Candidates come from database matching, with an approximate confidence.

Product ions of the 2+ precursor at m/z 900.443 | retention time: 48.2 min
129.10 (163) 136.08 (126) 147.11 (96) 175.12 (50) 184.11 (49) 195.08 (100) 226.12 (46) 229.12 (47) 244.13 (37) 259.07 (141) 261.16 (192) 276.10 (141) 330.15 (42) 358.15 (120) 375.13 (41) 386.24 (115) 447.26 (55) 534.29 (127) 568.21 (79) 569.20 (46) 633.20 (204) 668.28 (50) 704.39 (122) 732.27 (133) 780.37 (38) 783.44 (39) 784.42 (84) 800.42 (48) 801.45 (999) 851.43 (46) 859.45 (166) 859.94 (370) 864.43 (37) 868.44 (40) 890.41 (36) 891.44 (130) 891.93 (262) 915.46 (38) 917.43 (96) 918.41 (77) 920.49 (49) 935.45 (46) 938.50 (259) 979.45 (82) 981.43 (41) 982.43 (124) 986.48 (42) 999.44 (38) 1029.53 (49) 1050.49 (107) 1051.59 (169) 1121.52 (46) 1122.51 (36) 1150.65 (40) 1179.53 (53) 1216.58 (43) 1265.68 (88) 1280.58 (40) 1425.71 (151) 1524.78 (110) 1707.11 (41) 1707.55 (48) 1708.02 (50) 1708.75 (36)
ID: QM(ox)VC(cam)DVLHPGLSSVNK (confidence 0.99)
Calculated mass: 1798.8706 Da
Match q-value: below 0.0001
Protein: 40S ribosomal protein S24 (RpS24, Q9W229)
Residues: 23-38
Organism: Drosophila melanogaster
Peaks accounted for: 129.10 -> y1-H2O, 147.11 -> y1, 244.13 -> y2-NH3, 259.07 -> b2-NH3, 261.16 -> y2, 276.10 -> b2, 375.13 -> internal VC(cam)D, 447.26 -> y4, 534.29 -> y5, 633.20 -> b5-NH3, 704.39 -> y7, 732.27 -> b6-NH3, 783.44 -> y8-H2O, 784.42 -> y8-NH3, 801.45 -> y8, 868.44 -> p-CH4SO^2, 891.44 -> p-H2O^2, 891.93 -> p-NH3^2, 920.49 -> y9-H2O, 938.50 -> y9, 981.43 -> b8-H2O, 982.43 -> b8-NH3, 999.44 -> b8, 1051.59 -> y10, 1150.65 -> y11, 1265.68 -> y12, 1425.71 -> y13, 1524.78 -> y14

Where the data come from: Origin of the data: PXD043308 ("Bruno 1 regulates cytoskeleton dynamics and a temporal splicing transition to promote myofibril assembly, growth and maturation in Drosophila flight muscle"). Taxon: Drosophila melanogaster. Conditions of this sample: material: flight muscle. Protein digestion was performed with trypsin. Instrument and fragmentation method: Q Exactive HF, HCD.